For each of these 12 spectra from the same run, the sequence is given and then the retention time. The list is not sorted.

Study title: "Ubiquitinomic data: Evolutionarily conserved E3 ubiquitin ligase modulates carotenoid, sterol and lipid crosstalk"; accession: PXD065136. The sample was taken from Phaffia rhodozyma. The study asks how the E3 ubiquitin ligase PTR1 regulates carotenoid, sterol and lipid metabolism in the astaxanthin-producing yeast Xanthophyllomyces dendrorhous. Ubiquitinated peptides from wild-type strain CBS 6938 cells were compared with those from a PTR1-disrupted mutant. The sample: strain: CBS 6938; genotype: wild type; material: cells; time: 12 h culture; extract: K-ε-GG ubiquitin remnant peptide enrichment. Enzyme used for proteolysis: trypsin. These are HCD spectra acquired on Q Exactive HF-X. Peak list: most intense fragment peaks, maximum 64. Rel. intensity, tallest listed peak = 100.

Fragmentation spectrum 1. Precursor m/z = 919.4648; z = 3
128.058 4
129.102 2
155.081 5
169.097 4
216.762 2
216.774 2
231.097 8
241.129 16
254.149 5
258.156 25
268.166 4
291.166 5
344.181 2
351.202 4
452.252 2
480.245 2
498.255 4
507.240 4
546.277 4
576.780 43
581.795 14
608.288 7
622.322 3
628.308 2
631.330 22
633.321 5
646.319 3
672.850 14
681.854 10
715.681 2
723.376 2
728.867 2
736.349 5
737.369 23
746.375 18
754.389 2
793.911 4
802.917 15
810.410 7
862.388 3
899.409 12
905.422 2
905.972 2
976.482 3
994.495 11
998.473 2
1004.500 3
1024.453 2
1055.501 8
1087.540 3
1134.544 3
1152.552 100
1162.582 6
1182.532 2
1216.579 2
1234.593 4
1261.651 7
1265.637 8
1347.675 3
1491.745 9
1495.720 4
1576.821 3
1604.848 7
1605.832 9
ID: TRPPPSSSPSPAVTEIPGVYQTSESGK
Confidence: firm
Matched peaks:
| m/z | ion |
|---|---|
| 291.166 | y3 |
| 507.240 | y5 |
| 608.288 | y6 |
| 736.349 | y7 |
| 899.409 | y8 |
| 998.473 | y9 |
| 1055.501 | y10 |
| 1152.552 | y11 |
| 576.780 | y11²⁺ |
| 1265.637 | y12 |
| 633.321 | y12²⁺ |
| 1495.720 | y14 |
| 258.156 | b2 |
| 723.376 | b7 |
| 810.410 | b8 |
| 994.495 | b10 |
| 546.277 | b11²⁺ |
| 1162.582 | b12 |
| 581.795 | b12²⁺ |
| 1261.651 | b13 |
| 631.330 | b13²⁺ |
| 681.854 | b14²⁺ |
| 1491.745 | b15 |
| 746.375 | b15²⁺ |
| 802.917 | b16²⁺ |
| 129.102 | y1-H2O |
| 1134.544 | y11-H2O |
| 241.129 | b2-NH3 |
| 976.482 | b10-H2O |
| 622.322 | b13-H2O²⁺ |
| 672.850 | b14-H2O²⁺ |
| 737.369 | b15-H2O²⁺ |
| 793.911 | b16-H2O²⁺ |
| 155.081 | PG internal |
| 169.097 | PA internal |
| 231.097 | TE internal |
| 254.149 | PGV internal |
| 268.166 | PAV internal |
| 344.181 | TEI internal |
| 452.252 | PSPAV internal |
| 498.255 | PAVTE internal |
| 646.319 | PGVYQT internal |
Eluted at 65.7 min

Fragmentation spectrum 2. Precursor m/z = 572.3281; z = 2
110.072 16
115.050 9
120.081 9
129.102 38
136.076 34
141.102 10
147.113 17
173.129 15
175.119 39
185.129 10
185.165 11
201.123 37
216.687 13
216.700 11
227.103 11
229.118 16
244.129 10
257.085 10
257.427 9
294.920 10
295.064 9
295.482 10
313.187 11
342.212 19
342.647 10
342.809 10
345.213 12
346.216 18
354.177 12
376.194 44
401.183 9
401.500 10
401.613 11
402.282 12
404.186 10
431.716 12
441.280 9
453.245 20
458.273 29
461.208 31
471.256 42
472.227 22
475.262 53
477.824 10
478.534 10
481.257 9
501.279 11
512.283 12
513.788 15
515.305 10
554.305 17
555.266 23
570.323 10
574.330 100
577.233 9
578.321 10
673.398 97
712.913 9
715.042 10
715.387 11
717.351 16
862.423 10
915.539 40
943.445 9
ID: VEK[GG]VVVSNR
Confidence: firm
Matched peaks:
| m/z | ion |
|---|---|
| 175.119 | y1 |
| 376.194 | y3 |
| 475.262 | y4 |
| 574.330 | y5 |
| 673.398 | y6 |
| 915.539 | y7 |
| 458.273 | y7²⁺ |
| 229.118 | b2 |
| 471.256 | b3 |
| 570.323 | b4 |
| 513.788 | y8-H2O²⁺ |
| 453.245 | b3-H2O |
| 201.123 | a2 |
| 342.212 | K[GG]V internal |
| 441.280 | K[GG]VV internal |
Eluted at 16.4 min

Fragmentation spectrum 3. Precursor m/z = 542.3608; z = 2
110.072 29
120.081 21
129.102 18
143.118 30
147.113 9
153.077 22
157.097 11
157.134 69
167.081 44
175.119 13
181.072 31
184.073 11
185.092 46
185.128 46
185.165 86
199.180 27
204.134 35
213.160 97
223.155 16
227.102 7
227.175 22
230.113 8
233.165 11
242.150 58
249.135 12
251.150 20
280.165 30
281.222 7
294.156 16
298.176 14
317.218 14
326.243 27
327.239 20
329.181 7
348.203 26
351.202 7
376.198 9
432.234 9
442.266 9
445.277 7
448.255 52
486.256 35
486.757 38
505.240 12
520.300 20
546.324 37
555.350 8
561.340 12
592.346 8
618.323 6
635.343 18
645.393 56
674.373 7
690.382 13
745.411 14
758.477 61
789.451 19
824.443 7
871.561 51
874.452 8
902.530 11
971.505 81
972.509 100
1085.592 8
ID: VLILVTQLGK
Confidence: firm
Matched peaks:
| m/z | ion |
|---|---|
| 147.113 | y1 |
| 204.134 | y2 |
| 317.218 | y3 |
| 445.277 | y4 |
| 546.324 | y5 |
| 645.393 | y6 |
| 758.477 | y7 |
| 871.561 | y8 |
| 213.160 | b2 |
| 326.243 | b3 |
| 129.102 | y1-H2O |
| 185.165 | a2 |
| 329.181 | VTQ internal |
| 442.266 | LVTQ internal |
Eluted at 83.7 min

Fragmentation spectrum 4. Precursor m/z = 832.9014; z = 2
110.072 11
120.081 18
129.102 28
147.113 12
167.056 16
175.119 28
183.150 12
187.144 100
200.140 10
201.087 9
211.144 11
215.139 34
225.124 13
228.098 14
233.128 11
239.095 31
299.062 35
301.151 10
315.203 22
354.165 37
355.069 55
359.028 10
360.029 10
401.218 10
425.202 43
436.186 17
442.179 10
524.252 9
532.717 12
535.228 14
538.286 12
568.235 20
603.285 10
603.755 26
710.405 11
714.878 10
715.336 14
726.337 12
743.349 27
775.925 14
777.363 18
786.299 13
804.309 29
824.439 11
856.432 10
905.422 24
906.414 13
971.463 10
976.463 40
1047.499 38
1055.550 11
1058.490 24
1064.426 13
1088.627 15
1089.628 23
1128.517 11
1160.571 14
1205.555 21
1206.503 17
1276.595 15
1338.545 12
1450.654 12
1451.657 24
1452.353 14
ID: TISSAFSDIGHLC[Carbamidomethyl]EK
Confidence: firm
Matched peaks:
| m/z | ion |
|---|---|
| 147.113 | y1 |
| 436.186 | y3 |
| 743.349 | y6 |
| 856.432 | y7 |
| 971.463 | y8 |
| 1058.490 | y9 |
| 1205.555 | y10 |
| 603.285 | y10²⁺ |
| 1276.595 | y11 |
| 1450.654 | y13 |
| 215.139 | b2 |
| 129.102 | y1-H2O |
| 187.144 | a2 |
| 110.072 | immonium H |
| 120.081 | immonium F |
Eluted at 77.9 min

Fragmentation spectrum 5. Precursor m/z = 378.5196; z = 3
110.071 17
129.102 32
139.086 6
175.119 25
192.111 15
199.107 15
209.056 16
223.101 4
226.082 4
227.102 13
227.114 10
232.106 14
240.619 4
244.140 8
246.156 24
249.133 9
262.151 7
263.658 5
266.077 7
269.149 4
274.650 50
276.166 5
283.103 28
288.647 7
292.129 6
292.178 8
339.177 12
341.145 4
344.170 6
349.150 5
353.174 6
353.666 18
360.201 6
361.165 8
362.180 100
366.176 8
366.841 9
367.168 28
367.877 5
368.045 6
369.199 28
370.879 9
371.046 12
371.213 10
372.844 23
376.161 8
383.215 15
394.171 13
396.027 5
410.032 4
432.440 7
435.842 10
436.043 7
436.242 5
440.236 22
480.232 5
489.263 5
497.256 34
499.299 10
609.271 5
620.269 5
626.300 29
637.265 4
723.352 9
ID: [Gln->pyro-Glu]-QNGKPENHAR
Confidence: firm
Matched peaks:
| m/z | ion |
|---|---|
| 175.119 | y1 |
| 246.156 | y2 |
| 383.215 | y3 |
| 192.111 | y3²⁺ |
| 497.256 | y4 |
| 249.133 | y4²⁺ |
| 626.300 | y5 |
| 723.352 | y6 |
| 362.180 | y6²⁺ |
| 226.082 | b2 |
| 283.103 | b3 |
| 480.232 | y4-NH3 |
| 240.619 | y4-NH3²⁺ |
| 609.271 | y5-NH3 |
| 353.174 | y6-H2O²⁺ |
| 353.666 | y6-NH3²⁺ |
| 209.056 | b2-NH3 |
| 266.077 | b3-NH3 |
| 394.171 | b4-NH3 |
| 620.269 | b6-NH3 |
| 367.168 | b7-H2O²⁺ |
| 372.844 | precursor-NH3³⁺ |
| 199.107 | PE-CO internal |
| 227.102 | PE internal |
| 341.145 | PEN internal |
| 110.071 | immonium H |
Eluted at 6.8 min

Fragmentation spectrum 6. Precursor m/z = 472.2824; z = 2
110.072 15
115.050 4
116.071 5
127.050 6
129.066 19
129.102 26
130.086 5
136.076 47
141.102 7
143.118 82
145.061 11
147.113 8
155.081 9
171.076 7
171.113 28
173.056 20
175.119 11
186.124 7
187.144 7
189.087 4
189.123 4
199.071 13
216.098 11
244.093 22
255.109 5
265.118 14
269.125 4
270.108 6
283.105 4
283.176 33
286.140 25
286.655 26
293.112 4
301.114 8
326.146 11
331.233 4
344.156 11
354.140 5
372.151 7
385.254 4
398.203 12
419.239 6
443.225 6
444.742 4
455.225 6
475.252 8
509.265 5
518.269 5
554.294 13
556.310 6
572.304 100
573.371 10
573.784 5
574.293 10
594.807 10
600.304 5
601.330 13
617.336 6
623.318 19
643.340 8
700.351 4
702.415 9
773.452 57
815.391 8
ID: AVAEK[GG]LAK
Confidence: firm
Matched peaks:
| m/z | ion |
|---|---|
| 147.113 | y1 |
| 331.233 | y3 |
| 573.371 | y4 |
| 702.415 | y5 |
| 773.452 | y6 |
| 171.113 | b2 |
| 129.102 | y1-H2O |
| 130.086 | y1-NH3 |
| 143.118 | a2 |
| 443.225 | AEK[GG] internal |
| 556.310 | AEK[GG]L internal |
Eluted at 13.0 min

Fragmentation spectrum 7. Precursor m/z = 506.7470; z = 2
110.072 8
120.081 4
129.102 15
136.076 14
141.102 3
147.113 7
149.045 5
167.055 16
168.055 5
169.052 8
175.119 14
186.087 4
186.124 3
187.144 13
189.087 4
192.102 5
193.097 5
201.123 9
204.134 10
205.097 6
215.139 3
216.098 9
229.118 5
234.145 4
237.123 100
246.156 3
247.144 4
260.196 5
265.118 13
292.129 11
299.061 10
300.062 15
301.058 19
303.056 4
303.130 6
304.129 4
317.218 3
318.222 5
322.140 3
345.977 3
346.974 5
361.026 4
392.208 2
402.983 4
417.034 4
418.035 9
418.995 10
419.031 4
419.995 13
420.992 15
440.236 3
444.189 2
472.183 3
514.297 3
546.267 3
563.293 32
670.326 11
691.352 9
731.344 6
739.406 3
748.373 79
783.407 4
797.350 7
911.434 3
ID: TYGQGPYAR
Confidence: firm
Matched peaks:
| m/z | ion |
|---|---|
| 175.119 | y1 |
| 246.156 | y2 |
| 563.293 | y5 |
| 691.352 | y6 |
| 748.373 | y7 |
| 911.434 | y8 |
| 265.118 | b2 |
| 322.140 | b3 |
| 546.267 | y5-NH3 |
| 731.344 | y7-NH3 |
| 304.129 | b3-H2O |
| 237.123 | a2 |
| 186.087 | GQ internal |
| 136.076 | immonium Y |
Eluted at 23.9 min

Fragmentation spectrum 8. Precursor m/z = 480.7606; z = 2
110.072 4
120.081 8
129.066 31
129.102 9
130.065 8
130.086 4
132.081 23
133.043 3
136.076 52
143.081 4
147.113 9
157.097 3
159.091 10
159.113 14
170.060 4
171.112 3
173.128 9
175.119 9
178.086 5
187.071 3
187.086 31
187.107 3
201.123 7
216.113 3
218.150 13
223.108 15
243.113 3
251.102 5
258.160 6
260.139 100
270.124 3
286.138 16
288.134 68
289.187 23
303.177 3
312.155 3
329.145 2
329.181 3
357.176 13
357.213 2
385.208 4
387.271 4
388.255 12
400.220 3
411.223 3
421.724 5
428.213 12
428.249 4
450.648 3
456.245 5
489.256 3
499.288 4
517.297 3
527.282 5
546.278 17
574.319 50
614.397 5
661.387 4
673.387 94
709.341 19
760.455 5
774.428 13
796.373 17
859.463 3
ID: TWVGEVAAK
Confidence: firm
Matched peaks:
| m/z | ion |
|---|---|
| 147.113 | y1 |
| 218.150 | y2 |
| 289.187 | y3 |
| 388.255 | y4 |
| 517.297 | y5 |
| 574.319 | y6 |
| 673.387 | y7 |
| 859.463 | y8 |
| 288.134 | b2 |
| 129.102 | y1-H2O |
| 130.086 | y1-NH3 |
| 201.123 | y2-NH3 |
| 499.288 | y5-H2O |
| 421.724 | y8-NH3²⁺ |
| 270.124 | b2-H2O |
| 260.139 | a2 |
| 143.081 | AA internal |
| 157.097 | VG internal |
| 171.112 | VA internal |
| 187.071 | GE internal |
| 286.138 | VGE internal |
| 357.176 | GEVA internal |
| 385.208 | VGEV internal |
| 159.091 | immonium W |
Eluted at 45.5 min

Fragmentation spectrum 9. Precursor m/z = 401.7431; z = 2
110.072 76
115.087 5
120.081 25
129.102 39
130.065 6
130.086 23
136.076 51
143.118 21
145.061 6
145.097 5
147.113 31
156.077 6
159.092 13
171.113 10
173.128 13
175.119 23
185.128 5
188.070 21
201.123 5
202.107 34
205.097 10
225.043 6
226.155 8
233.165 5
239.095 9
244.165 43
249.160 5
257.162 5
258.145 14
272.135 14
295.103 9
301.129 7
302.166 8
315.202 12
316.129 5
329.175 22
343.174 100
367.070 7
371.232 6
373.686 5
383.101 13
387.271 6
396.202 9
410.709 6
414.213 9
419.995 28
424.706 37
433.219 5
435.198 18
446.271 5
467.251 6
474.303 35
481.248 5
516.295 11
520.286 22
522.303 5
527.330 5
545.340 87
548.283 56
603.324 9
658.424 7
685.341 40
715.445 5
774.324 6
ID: SGIASLVR
Confidence: firm
Matched peaks:
| m/z | ion |
|---|---|
| 175.119 | y1 |
| 387.271 | y3 |
| 474.303 | y4 |
| 545.340 | y5 |
| 658.424 | y6 |
| 715.445 | y7 |
| 145.061 | b2 |
| 258.145 | b3 |
| 257.162 | y2-NH3 |
| 527.330 | y5-H2O |
Eluted at 50.3 min

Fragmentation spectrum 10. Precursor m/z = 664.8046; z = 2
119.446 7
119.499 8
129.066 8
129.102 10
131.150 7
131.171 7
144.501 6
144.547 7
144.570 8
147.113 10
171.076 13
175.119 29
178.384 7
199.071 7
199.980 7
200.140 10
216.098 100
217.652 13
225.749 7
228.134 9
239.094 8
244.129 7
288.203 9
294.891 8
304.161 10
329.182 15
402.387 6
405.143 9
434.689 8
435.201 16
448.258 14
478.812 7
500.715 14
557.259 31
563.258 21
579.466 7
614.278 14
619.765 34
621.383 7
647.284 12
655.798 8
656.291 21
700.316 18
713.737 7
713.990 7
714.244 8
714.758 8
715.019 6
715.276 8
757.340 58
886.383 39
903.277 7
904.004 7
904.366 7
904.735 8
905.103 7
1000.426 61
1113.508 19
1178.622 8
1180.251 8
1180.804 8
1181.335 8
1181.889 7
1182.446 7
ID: TNLNEGHQMER
Confidence: firm
Matched peaks:
| m/z | ion |
|---|---|
| 175.119 | y1 |
| 304.161 | y2 |
| 435.201 | y3 |
| 563.258 | y4 |
| 700.316 | y5 |
| 757.340 | y6 |
| 886.383 | y7 |
| 1000.426 | y8 |
| 500.715 | y8²⁺ |
| 1113.508 | y9 |
| 557.259 | y9²⁺ |
| 614.278 | y10²⁺ |
| 216.098 | b2 |
| 329.182 | b3 |
| 434.689 | y7-H2O²⁺ |
| 199.071 | b2-NH3 |
| 655.798 | precursor-H2O²⁺ |
| 656.291 | precursor-NH3²⁺ |
| 200.140 | NL-CO internal |
| 228.134 | NL internal |
Eluted at 16.5 min

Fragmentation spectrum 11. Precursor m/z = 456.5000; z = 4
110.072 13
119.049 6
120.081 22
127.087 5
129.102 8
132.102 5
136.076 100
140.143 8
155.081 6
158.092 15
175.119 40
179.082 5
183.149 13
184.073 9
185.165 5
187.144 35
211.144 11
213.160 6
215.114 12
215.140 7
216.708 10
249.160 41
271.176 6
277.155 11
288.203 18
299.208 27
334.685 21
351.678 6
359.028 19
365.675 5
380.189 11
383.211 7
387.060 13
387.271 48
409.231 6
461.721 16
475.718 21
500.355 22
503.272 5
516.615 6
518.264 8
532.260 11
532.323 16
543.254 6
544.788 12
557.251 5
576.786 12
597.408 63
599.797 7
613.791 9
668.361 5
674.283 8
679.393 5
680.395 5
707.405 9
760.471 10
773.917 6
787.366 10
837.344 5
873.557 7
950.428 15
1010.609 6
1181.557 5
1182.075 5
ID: IYGPMNHHLYPLVLR
Confidence: firm
Matched peaks:
| m/z | ion |
|---|---|
| 175.119 | y1 |
| 288.203 | y2 |
| 387.271 | y3 |
| 500.355 | y4 |
| 597.408 | y5 |
| 299.208 | y5²⁺ |
| 760.471 | y6 |
| 873.557 | y7 |
| 1010.609 | y8 |
| 773.917 | y13²⁺ |
| 277.155 | b2 |
| 950.428 | b8 |
| 475.718 | b8²⁺ |
| 532.260 | b9²⁺ |
| 613.791 | b10²⁺ |
| 158.092 | y1-NH3 |
| 271.176 | y2-NH3 |
| 249.160 | a2 |
| 127.087 | GP-CO internal |
| 155.081 | GP internal |
| 183.149 | PL-CO internal |
| 185.165 | LV-CO internal |
| 211.144 | PL internal |
| 213.160 | LV internal |
| 110.072 | immonium H |
| 136.076 | immonium Y |
Eluted at 78.3 min

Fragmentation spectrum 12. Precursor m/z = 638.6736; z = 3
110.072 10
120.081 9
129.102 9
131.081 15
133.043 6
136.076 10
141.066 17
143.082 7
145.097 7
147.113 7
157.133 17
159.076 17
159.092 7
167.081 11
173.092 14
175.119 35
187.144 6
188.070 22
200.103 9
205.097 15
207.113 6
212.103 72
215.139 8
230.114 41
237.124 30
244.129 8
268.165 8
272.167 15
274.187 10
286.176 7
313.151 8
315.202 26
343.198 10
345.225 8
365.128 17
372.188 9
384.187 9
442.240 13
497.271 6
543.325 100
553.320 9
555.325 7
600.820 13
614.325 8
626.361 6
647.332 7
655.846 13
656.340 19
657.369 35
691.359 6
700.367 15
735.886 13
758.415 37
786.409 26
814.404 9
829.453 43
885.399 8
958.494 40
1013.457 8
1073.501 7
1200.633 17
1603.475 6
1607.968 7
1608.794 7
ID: ASAITAAQK[GG]EATNPTAVR
Confidence: firm
Matched peaks:
| m/z | ion |
|---|---|
| 175.119 | y1 |
| 274.187 | y2 |
| 345.225 | y3 |
| 543.325 | y5 |
| 272.167 | y5²⁺ |
| 657.369 | y6 |
| 758.415 | y7 |
| 829.453 | y8 |
| 958.494 | y9 |
| 1200.633 | y10 |
| 600.820 | y10²⁺ |
| 700.367 | y12²⁺ |
| 735.886 | y13²⁺ |
| 786.409 | y14²⁺ |
| 159.076 | b2 |
| 230.114 | b3 |
| 343.198 | b4 |
| 655.846 | y11-H2O²⁺ |
| 656.340 | y11-NH3²⁺ |
| 691.359 | y12-H2O²⁺ |
| 141.066 | b2-H2O |
| 212.103 | b3-H2O |
| 497.271 | b6-H2O |
| 131.081 | a2 |
| 315.202 | a4 |
| 143.082 | AA internal |
| 145.097 | TA-CO internal |
| 173.092 | TA internal |
| 187.144 | IT-CO internal |
| 200.103 | AQ internal |
| 215.139 | IT internal |
| 244.129 | TAA internal |
| 268.165 | AIT-H2O internal |
| 286.176 | AIT internal |
| 313.151 | TNP internal |
| 372.188 | K[GG]E internal |
| 384.187 | ATNP internal |
| 442.240 | AQK[GG] internal |
Eluted at 48.1 min